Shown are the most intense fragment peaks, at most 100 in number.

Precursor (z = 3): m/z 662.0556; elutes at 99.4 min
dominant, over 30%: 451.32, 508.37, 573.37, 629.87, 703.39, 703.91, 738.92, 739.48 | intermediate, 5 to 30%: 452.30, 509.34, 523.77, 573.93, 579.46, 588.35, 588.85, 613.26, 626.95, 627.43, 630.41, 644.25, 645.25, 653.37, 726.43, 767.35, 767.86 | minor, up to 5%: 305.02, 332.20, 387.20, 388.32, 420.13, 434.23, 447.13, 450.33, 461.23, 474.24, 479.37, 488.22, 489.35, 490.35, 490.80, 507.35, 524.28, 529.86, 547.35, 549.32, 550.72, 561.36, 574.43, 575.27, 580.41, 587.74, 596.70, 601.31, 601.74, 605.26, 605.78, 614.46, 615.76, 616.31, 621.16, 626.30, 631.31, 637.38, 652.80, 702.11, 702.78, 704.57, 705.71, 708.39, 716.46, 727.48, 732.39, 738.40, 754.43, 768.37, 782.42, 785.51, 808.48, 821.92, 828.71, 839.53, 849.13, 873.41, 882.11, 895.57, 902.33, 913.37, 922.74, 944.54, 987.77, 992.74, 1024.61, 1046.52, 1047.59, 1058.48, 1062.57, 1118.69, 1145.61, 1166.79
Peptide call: (tmtpro)-WAGQDIAVLFAGK(tmtpro)
Confidence in the match: 99%
Modified residues: a TMTpro tag on the N-terminus and a TMTpro tag on K13; Elemental formula: C81[13C]14H148N18[15N]4O23; Calculated mass: 1983.1439 Da; Mass error: +0.6 ppm; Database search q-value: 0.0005; Source protein: ABC transporter permease protein (KY5_5631, A0A291QG18); Precursor neutral mass: 1983.145 Da; Residues whose order the peaks leave open: W1-A7
Identified fragments:
451.32 y1
452.30 y1+i
490.35 y2-18
508.37 y2
509.34 y2+i
573.37 b8^2
579.46 y3
580.41 y3+i
601.31 b3-18
629.87 b9^2
703.39 b10^2
726.43 y4
727.48 y4+i
738.92 b11^2
767.35 b12^2
839.53 y5
1046.52 b7
1047.59 b7+i
1145.61 b8

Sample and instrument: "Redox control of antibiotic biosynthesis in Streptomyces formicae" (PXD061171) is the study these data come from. Material from Streptomyces formicae was analysed. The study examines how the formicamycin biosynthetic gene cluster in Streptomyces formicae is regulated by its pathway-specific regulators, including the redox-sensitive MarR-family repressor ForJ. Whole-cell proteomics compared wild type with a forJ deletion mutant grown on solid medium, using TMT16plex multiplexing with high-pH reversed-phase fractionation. Proteins were proteolysed with trypsin. MS instrument: Orbitrap Eclipse | fragmentation: CID. Fragment m/z values are accurate only to about 0.5.